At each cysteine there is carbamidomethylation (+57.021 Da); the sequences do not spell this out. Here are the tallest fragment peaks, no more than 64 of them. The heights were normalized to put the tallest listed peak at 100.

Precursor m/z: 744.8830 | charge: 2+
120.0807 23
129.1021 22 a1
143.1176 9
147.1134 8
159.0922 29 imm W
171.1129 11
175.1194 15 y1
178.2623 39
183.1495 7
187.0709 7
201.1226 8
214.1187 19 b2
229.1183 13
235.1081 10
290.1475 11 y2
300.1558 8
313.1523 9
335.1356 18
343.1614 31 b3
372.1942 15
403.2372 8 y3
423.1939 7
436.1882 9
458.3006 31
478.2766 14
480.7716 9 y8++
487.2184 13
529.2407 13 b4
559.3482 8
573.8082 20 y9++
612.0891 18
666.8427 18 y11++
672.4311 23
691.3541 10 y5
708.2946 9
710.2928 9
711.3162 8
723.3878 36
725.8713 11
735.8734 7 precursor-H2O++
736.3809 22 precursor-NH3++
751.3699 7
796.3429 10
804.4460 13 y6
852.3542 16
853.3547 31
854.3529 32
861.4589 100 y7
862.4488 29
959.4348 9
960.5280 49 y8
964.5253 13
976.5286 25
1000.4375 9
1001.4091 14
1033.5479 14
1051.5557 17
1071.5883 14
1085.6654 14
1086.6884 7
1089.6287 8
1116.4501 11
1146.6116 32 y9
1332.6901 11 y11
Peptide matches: {"(+43.01)-LGEWVGLCKIDR": "85%"}
Modified residues: carbamylation on the N-terminus | Chemical formula: C65H105N19O19S | Calculated monoisotopic mass: 1487.7555 Da | Bonds covered: 10 of 11 | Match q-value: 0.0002 | Protein's organism: Mus musculus | Order not fixed by the main ion series: C8-K9

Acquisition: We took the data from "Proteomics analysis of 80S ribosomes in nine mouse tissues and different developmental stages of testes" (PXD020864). This one is from Mus musculus. The study profiles the protein composition of 80S monosomes purified from nine adult mouse tissues to look for tissue-specific ribosome heterogeneity. It also profiles testes at 1, 2, 3 and 4 weeks after birth to follow ribosome composition during testis development. 80S monosomes isolated; proteins extracted in urea buffer, trypsin digested, desalted on tC18 Sep-Pak; nanoLC (Easy-nLC 1200, PepMap C18 trap and 25 cm analytical column) coupled to Orbitrap Fusion Lumos. The sample: material: kidney; time: adult; extract: 80S ribosome (monosome) proteins. The protease here was trypsin. Spectra were acquired by HCD fragmentation; the instrument was Orbitrap Fusion Lumos.